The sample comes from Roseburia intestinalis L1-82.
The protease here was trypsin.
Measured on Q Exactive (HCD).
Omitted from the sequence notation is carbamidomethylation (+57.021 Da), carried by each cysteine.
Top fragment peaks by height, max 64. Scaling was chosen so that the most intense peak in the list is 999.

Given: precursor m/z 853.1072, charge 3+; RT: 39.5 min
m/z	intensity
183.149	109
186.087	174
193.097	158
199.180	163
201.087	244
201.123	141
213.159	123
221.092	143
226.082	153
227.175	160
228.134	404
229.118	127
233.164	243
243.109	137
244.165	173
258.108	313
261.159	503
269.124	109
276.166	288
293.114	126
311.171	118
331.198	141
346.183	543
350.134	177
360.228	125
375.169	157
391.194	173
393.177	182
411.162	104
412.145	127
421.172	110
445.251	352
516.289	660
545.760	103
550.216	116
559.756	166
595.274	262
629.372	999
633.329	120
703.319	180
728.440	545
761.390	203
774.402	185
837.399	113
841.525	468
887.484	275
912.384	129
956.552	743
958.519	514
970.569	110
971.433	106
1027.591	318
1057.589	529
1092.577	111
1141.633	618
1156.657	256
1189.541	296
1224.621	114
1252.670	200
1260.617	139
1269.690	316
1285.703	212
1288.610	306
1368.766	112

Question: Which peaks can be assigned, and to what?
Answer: int. NA at 186.087, int. DL-28 at 201.123, int. LV at 213.159, b3 at 228.134, int. DL at 229.118, int. QN at 243.109, int. PGN at 269.124, b4-64 at 311.171, y3 at 346.183, b4 at 375.169, y4 at 445.251, y5 at 516.289, b11(2+) at 559.756, b12(2+) at 595.274, y6 at 629.372, b7 at 703.319, y7 at 728.440, y8 at 841.525, y9 at 956.552, b10 at 971.433, y10 at 1027.591, y11 at 1141.633, b12 at 1189.541, y12-17 at 1252.670, a13 at 1260.617, y12 at 1269.690, b13 at 1288.610, y13 at 1368.766

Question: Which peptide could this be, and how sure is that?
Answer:
1. GGIM(ox)GDRPGNFAVQNADLVLAVGNR (99%)